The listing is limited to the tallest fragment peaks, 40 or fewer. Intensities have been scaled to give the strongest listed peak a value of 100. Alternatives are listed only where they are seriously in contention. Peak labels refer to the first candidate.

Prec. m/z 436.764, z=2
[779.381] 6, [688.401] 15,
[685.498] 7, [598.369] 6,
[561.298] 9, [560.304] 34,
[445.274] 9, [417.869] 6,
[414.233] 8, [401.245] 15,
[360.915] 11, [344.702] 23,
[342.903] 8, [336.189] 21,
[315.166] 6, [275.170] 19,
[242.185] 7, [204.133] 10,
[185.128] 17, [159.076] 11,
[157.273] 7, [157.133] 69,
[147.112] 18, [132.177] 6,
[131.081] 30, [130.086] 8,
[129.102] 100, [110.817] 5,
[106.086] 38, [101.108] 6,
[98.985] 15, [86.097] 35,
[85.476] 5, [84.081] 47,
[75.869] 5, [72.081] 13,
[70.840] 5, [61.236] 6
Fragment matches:
y1: 147.112
y2: 204.133
y3: 275.170
y5: 445.274
y6: 560.304
y7: 688.401
y7++: 344.702
y8++: 401.245
b2: 185.128
y1-H2O: 129.102
y1-NH3: 130.086
y7-NH3++: 336.189
a2: 157.133
int(LK): 242.185
int(KDA): 315.166
int(KDAV): 414.233
imm(V): 72.081
imm(K-NH3): 84.081
imm(L/I): 86.097
imm(K): 101.108
Proposed peptide: ALKDAVAGK, 99%
Calculated monoisotopic mass: 871.5127 Da
Species: Bacillus atrophaeus
Order taken from the database: A5-V6

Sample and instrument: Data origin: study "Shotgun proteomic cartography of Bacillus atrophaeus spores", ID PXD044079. Material from Bacillus atrophaeus ATCC 9372 was analysed. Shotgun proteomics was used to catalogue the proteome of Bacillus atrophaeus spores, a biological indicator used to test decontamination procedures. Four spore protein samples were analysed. Sample conditions: strain: ATCC 9372; material: spores; extract: SDS-PAGE single band, trypsin digest. Proteolysis: trypsin. The experiment used Q Exactive HF as its mass spectrometer.